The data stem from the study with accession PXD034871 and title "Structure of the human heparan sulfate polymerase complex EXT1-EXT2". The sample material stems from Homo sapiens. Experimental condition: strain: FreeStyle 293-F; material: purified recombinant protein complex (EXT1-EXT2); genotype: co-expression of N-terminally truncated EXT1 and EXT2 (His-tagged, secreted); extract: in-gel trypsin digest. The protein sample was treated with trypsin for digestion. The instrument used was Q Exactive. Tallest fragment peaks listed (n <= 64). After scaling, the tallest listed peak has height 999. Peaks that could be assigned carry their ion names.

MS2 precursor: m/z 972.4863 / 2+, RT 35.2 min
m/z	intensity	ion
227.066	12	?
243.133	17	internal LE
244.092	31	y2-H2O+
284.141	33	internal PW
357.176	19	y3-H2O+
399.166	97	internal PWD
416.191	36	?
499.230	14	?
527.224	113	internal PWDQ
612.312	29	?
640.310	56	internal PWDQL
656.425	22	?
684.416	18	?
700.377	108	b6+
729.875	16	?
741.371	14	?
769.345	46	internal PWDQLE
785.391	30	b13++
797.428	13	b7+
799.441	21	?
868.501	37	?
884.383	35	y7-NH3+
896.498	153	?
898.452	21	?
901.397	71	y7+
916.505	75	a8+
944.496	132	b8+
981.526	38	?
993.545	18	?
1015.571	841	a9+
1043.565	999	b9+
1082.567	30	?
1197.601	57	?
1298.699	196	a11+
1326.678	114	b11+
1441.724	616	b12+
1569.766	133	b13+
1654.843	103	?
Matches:
1) FPDALRPFVPWDQLEN [90%]
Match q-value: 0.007
Neutral mass: 1942.958 Da
Peptide ends: one end was not made by the enzyme